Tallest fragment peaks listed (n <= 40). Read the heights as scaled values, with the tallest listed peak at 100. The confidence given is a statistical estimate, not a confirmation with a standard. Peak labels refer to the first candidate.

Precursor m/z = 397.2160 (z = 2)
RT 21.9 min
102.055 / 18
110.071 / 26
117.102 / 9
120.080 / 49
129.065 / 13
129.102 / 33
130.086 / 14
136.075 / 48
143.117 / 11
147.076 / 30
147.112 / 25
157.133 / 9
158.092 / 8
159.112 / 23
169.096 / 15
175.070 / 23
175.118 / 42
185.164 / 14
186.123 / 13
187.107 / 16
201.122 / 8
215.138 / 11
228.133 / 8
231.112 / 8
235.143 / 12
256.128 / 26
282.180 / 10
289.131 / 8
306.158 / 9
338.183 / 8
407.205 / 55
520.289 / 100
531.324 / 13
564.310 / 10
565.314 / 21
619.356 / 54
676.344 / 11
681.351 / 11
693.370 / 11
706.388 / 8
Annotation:
  175.118 y_1+ +R
  306.158 y_2+ +M
  407.205 y_3+ +T
  520.289 y_4+ +L
  619.356 y_5+ +V
  706.388 y_6+ +S
  175.070 b_2+ +SS
  158.092 y_1-NH3+
  289.131 y_2-NH3+
  256.128 b_3-H2O+
  147.076 a_2+
  159.112 internal SV-CO
  169.096 internal SV-H2O
  187.107 internal SV
  215.138 internal LT
Shortlist: {"SSVLTMR": "confident, 99%"}
Modifications: none; Elemental formula: C32H60N10O11S; Monoisotopic mass: 792.4164 Da; Precursor mass error: +1.4 ppm; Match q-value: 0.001; Protein: UPF0577 protein KIAA1324-like (LOC116295656, A0A6P8HVN7); Measured neutral mass: 792.417 Da; Peptide ends: one end was not made by the enzyme; Residues whose order the peaks leave open: none

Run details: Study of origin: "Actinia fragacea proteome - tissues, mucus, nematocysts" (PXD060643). Source organism: Actinia fragacea. Recorded for this sample: extract: SDT buffer protein extract, trypsin digest. Protease used: trypsin. Tandem mass spectra were obtained on Q Exactive HF.